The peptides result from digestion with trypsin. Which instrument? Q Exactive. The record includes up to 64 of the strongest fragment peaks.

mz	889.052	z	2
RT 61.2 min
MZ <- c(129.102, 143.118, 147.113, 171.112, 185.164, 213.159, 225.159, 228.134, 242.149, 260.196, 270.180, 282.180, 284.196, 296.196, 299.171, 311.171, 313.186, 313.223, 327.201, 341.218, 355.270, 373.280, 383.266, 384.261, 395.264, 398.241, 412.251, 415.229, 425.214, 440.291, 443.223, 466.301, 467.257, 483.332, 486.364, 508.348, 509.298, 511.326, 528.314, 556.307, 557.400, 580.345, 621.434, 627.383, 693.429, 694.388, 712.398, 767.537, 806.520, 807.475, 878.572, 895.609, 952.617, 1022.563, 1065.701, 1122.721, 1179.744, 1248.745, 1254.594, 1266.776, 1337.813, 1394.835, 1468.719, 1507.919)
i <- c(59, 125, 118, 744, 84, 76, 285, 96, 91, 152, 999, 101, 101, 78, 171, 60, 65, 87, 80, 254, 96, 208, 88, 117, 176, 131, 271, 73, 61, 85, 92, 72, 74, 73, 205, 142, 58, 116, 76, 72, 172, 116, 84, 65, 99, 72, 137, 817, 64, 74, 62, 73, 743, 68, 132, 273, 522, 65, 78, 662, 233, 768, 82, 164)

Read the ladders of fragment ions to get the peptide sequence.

The precursor's neutral mass is 1776.089 Da, given m/z 889.052 and charge 2+.

Here is the y series, read from the C-terminus and starting from water plus a proton (19.018):
y1 147.113: +128.095 = K
y2 260.196: +113.083 = L/I
y3 373.280: +113.084 = L/I
y4 486.364: +113.084 = L/I
y5 557.400: +71.036 = A
y7 767.537: +210.137 = a gap consistent with L/I + P
y9 952.617: +185.080 = a gap consistent with A + N, or G + Q
y10 1065.701: +113.084 = L/I
y11 1122.721: +57.020 = G
y12 1179.744: +57.023 = G
y13 1266.776: +87.032 = S
y14 1337.813: +71.037 = A
y15 1394.835: +57.022 = G
y16 1507.919: +113.084 = L/I
What is left from the last y ion to MH+: 269.18 = a gap consistent with L/I + R

Here is the b series, read from the N-terminus and starting from a proton (1.007):
b2 171.112: +170.105 = a gap consistent with A + V, or G + L/I
b3 270.180: +99.068 = V
b4 383.266: +113.086 = L/I
b5 440.291: +57.025 = G
b6 511.326: +71.035 = A
b ion 712.398: +201.072 = a gap consistent with N + S

That gives [170.105]VLGASGGL[185.080][210.137]ALLLK; these steps do not settle the rest. Read L as L or I.

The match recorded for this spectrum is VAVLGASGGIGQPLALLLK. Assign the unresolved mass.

170.105: VA, 170.106 by calculation
185.080: GQ, 185.080 by calculation
210.137: PL, 210.137 by calculation
Total: 1776.087 Da calculated, 1776.089 Da from the precursor.

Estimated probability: 0.99
Peak annotations: 270.180 = b3; 767.537 = y7; 1394.835 = y15; 171.112 = b2; 952.617 = y9; 1266.776 = y13; 1179.744 = y12; 1122.721 = y11; 341.218 = int(AVLG); 1337.813 = y14; 373.280 = y3; 486.364 = y4; 395.264 = int(PLAL); 557.400 = y5; 299.171 = int(IGQ); 1507.919 = y16; 260.196 = y2; 508.348 = int(PLALL); 712.398 = b9; 1065.701 = y10; 143.118 = a2; 147.113 = y1; 511.326 = b6; 580.345 = b7-H2O; 282.180 = int(PLA); 284.196 = int(AVL); 355.270 = y3-H2O; 228.134 = int(GGI); 242.149 = int(LGA); 383.266 = b4; 440.291 = b5; 621.434 = int(PLALLL); 185.164 = int(VL-CO); 213.159 = int(VL); 807.475 = b10-H2O; 483.332 = a6; 694.388 = b9-H2O; 878.572 = y8-NH3; 129.102 = y1-H2O